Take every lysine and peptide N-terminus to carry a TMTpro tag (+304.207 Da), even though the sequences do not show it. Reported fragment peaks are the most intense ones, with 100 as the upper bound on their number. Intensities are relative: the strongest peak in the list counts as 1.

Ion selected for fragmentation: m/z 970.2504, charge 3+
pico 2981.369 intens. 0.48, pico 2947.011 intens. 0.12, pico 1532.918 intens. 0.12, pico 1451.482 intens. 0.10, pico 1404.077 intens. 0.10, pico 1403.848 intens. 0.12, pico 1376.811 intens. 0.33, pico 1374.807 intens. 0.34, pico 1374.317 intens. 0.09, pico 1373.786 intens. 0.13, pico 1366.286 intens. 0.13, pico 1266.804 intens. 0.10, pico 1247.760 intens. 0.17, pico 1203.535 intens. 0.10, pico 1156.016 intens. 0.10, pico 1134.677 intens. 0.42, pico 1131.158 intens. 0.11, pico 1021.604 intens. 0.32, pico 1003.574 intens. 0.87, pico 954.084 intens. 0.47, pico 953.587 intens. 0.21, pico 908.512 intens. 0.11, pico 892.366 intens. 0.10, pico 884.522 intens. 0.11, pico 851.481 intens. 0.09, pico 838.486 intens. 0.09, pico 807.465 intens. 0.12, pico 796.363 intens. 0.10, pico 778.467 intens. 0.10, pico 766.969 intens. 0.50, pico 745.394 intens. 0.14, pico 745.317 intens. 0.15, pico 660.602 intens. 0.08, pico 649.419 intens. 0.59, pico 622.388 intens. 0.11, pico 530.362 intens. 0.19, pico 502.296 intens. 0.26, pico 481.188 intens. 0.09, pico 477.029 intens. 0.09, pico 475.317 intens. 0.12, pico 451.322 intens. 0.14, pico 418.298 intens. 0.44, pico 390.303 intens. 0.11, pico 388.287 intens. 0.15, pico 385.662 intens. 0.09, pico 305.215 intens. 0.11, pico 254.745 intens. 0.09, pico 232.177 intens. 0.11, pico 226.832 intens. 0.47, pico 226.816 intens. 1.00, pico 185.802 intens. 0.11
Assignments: 451.322: y1 +K; 649.419: y3 +PT; 778.467: y4 +E; 1003.574: y6 +PQ; 502.296: y6^2+; 1532.918: y8 +PK; 766.969: y8^2+; 418.298: b1 +I; 475.317: b2 +G; 622.388: b3 +F; 807.465: b5 +QG; 908.512: b6 +T; 1021.604: b7 +L; 1134.677: b8 +L; 1247.760: b9 +I; 1376.811: b10 +E; 953.587: b12^2+ +PK; 390.303: a1; 530.362: PK internal; 305.215: cleaved tag; 954.084: b12^2+ 13C
Assignment: IGFQGTLLIEPKPQEPTK
Estimated confidence: very high, 99%
Other contenders: none close
Formula: C116[13C]21H225N25[15N]6O36; Mass error: +1.3 ppm; Cleavages seen: 13 of 17; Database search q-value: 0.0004; Neutral mass: 2907.729 Da

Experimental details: For digestion, trypsin was used. The spectra were recorded on Orbitrap Fusion Lumos.